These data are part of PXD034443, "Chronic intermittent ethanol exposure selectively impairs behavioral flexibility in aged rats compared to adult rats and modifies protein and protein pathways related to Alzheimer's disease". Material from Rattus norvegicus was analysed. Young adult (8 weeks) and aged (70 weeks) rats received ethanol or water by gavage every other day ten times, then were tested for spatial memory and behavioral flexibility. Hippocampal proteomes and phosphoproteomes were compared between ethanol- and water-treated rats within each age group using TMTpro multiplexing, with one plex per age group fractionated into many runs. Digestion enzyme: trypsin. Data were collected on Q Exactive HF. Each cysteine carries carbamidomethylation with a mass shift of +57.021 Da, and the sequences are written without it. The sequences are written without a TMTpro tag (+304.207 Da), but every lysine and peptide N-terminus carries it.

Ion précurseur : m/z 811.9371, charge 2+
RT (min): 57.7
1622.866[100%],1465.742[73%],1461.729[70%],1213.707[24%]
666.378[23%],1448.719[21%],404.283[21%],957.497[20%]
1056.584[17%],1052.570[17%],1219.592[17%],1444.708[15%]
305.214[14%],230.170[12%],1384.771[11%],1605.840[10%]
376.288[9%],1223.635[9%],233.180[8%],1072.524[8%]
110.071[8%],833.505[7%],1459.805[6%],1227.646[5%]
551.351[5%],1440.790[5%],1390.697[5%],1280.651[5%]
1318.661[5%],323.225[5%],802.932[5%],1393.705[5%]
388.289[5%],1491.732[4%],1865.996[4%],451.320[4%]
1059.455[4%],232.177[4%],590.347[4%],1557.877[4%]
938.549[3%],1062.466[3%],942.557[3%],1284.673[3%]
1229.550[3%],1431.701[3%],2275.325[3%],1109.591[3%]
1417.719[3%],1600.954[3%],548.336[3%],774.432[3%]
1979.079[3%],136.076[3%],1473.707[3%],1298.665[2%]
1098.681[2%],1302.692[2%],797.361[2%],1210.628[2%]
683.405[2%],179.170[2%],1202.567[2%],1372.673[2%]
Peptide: VFDKDGNGY
Confidence in the match: confident
Not ruled out: none in contention
Formula: C61[13C]14H113N13[15N]4O22
Precursor mass error: -0.0 ppm
Explained intensity: 40%
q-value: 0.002
Peak identities:
1622.866[100%] parent,1465.742[73%] unassigned,1461.729[70%] unassigned,1213.707[24%] b5
666.378[23%] b3,1448.719[21%] unassigned,404.283[21%] b1,957.497[20%] y6
1056.584[17%] unassigned,1052.570[17%] unassigned,1219.592[17%] y8,1444.708[15%] unassigned
305.214[14%] intact tag,230.170[12%] unassigned,1384.771[11%] b7,1605.840[10%] unassigned
376.288[9%] a1,1223.635[9%] unassigned,233.180[8%] unassigned,1072.524[8%] y7
110.071[8%] unassigned,833.505[7%] unassigned,1459.805[6%] unassigned,1227.646[5%] unassigned
551.351[5%] b2,1440.790[5%] unassigned,1390.697[5%] unassigned,1280.651[5%] unassigned
1318.661[5%] unassigned,323.225[5%] unassigned,802.932[5%] parent-18^2,1393.705[5%] unassigned
388.289[5%] unassigned,1491.732[4%] unassigned,1865.996[4%] unassigned,451.320[4%] unassigned
1059.455[4%] unassigned,232.177[4%] unassigned,590.347[4%] unassigned,1557.877[4%] unassigned
938.549[3%] unassigned,1062.466[3%] unassigned,942.557[3%] unassigned,1284.673[3%] unassigned
1229.550[3%] unassigned,1431.701[3%] unassigned,2275.325[3%] unassigned,1109.591[3%] unassigned
1417.719[3%] unassigned,1600.954[3%] unassigned,548.336[3%] unassigned,774.432[3%] unassigned
1979.079[3%] unassigned,136.076[3%] Y immonium,1473.707[3%] unassigned,1298.665[2%] unassigned
1098.681[2%] b4,1302.692[2%] unassigned,797.361[2%] unassigned,1210.628[2%] unassigned
683.405[2%] unassigned,179.170[2%] unassigned,1202.567[2%] y8-17,1372.673[2%] unassigned